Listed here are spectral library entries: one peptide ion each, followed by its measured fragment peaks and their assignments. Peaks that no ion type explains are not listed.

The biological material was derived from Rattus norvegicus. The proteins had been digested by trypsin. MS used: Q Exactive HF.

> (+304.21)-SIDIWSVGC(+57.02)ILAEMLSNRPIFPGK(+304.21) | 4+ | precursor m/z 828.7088
(120.081, 6) F immonium|(159.092, 34) W immonium|(218.059, 7) GC(+57.02) internal|(274.121, 4) WS internal|(331.143, 6) GC(+57.02)I internal|(392.247, 4) b1|(451.320, 9) y1|(505.331, 4) b2|
(508.342, 13) y2|(605.394, 59) y3|(620.358, 51) b3|(733.442, 88) b4|(752.463, 15) y4|(891.526, 6) a5|(919.521, 52) b5|(962.600, 15) y6|
(988.542, 62) b6-18|(1006.553, 49) b6|(1087.612, 49) b7-18|(1105.622, 18) b7|(1118.700, 6) y7|(1162.644, 34) b8|(1232.744, 15) y8|(1319.776, 44) y9|
(1322.674, 13) b9|(1432.860, 35) y10|(1435.758, 7) b10|(1563.901, 45) y11|(1674.925, 7) y12-18|(1692.942, 64) y12|(1745.964, 5) y13-18|(1763.979, 100) y13|
(1859.045, 6) y14-18|(1877.064, 91) y14|(1990.149, 24) y15|(2150.181, 21) y16|(2189.174, 4) y17-18|(2207.201, 43) y17|(2306.266, 8) y18|(2350.220, 6) b18|
(2393.300, 7) y19|(2532.365, 4) a20|(2560.362, 6) b20|(2707.427, 6) b21
Posterior probability: 0.99

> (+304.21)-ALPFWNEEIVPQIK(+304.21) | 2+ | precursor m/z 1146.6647
(159.091, 2) W immonium|(226.118, 3) PQ internal|(245.128, 1) PF internal|(305.214, 4) tag ion|(339.202, 1) PQI internal|(348.256, 4) a1|(373.135, 1) NEE internal|(376.251, 30) b1|
(431.207, 2) PFW internal|(451.319, 17) y1|(461.340, 5) a2|(486.219, 1) NEEI internal|(489.335, 42) b2|(545.250, 2) PFWN internal|(564.404, 11) y2|(586.388, 2) b3|
(674.293, 4) PFWNE internal|(675.436, 1) y3-17|(692.462, 2) y3|(705.462, 4) a4|(733.456, 14) b4|(771.504, 1) y4-18|(772.489, 1) y4-17|(789.514, 100) y4|
(803.335, 9) PFWNEE internal|(888.583, 15) y5|(891.540, 5) a5|(919.535, 8) b5|(1001.667, 3) y6|(1033.578, 6) b6|(1130.710, 2) y7|(1162.621, 8) b7|
(1259.754, 2) y8|(1263.667, 2) a8|(1274.641, 1) b8-17|(1291.664, 16) b8|(1373.796, 2) y9|(1376.754, 2) a9|(1404.748, 14) b9|(1503.816, 13) b10|
(1803.995, 2) y12
Posterior probability: 0.99

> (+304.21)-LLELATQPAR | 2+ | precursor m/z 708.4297
(158.092, 2) y1-17|(175.119, 9) y1|(229.129, 1) y2-17|(305.214, 7) tag ion|(326.182, 8) y3-17|(390.304, 4) a1|(418.298, 9) b1|(471.267, 1) y4|
(531.382, 4) b2|(572.315, 2) y5|(643.352, 3) y6|(660.425, 11) b3|(699.425, 2) prec-18(2+)|(756.436, 11) y7|(773.509, 6) b4|(844.546, 6) b5|
(885.478, 6) y8|(927.584, 3) b6-18|(945.594, 3) b6|(998.563, 13) y9|(1055.644, 2) b7-18|(1073.653, 3) b7|(1415.855, 100) prec
Posterior probability: 0.99

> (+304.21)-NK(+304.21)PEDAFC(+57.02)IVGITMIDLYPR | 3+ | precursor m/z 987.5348
(120.081, 7) F immonium|(136.076, 5) Y immonium|(175.119, 6) y1|(255.146, 9) y2-17|(272.172, 10) y2|(305.214, 9) tag ion|(419.257, 6) b1|(435.235, 5) y3|
(548.320, 50) y4|(663.348, 9) y5|(776.430, 6) y6|(851.560, 17) b2|(907.471, 12) y7|(1008.518, 27) y8|(1077.654, 8) b4|(1121.603, 13) y9|
(1178.624, 78) y10|(1192.682, 57) b5|(1263.720, 25) b6|(1277.693, 56) y11|(1382.795, 11) a7|(1390.779, 18) y12|(1410.788, 37) b7|(1542.824, 37) a8|
(1550.807, 22) y13|(1570.818, 100) b8|(1655.909, 13) a9|(1683.901, 40) b9|(1697.875, 11) y14|(1768.913, 26) y15|(1782.970, 27) b10|(1839.991, 30) b11|
(1883.938, 5) y16|(1953.078, 6) b12|(2036.114, 5) b13-18|(2054.136, 5) b13|(2110.035, 15) y18
Posterior probability: 0.99

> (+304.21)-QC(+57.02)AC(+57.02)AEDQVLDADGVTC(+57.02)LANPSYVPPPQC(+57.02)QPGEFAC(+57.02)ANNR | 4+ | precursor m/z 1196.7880
(136.076, 2) Y immonium|(185.092, 1) PS internal|(201.087, 1) AE internal|(226.119, 1) PQ internal|(244.093, 2) DQ internal|(262.086, 1) TC(+57.02) internal|(316.114, 1) AED internal|(330.145, 2) PSY-18 internal|
(348.156, 4) PSY internal|(373.136, 1) EDQ internal|(375.169, 1) TC(+57.02)L internal|(433.273, 4) b1|(447.224, 2) PSYV internal|(472.204, 1) EDQV internal|(474.242, 1) y4|(476.145, 1) C(+57.02)AED internal|
(580.254, 1) PPPQC(+57.02) internal|(593.303, 3) b2|(611.260, 2) PPQC(+57.02)Q internal|(664.341, 9) b3|(705.310, 2) y6|(708.313, 4) PPPQC(+57.02)Q internal|(796.378, 1) a4|(824.371, 9) b4|
(824.851, 5) y14(2+)|(852.378, 4) y7|(895.407, 13) b5|(996.458, 1) a6|(1024.451, 15) b6|(1038.442, 2) y9|(1118.469, 1) y10-17|(1135.495, 21) y10|
(1139.478, 12) b7|(1249.525, 2) b8-18|(1263.554, 3) y11|(1267.537, 18) b8|(1348.592, 4) b9-18|(1366.605, 31) b9|(1423.584, 4) y12|(1479.689, 9) b10|
(1551.640, 1) y13|(1594.717, 5) b11|(1631.671, 2) y14-17|(1648.695, 7) y14|(1665.754, 3) b12|(1728.725, 3) y15-17|(1745.747, 39) y15|(1780.779, 2) b13|
(1819.789, 1) b14-18|(1825.776, 5) y16-17|(1837.799, 3) b14|(1842.800, 100) y16|(1936.869, 3) b15|(1941.869, 2) y17|(2037.921, 2) b16
Posterior probability: 0.99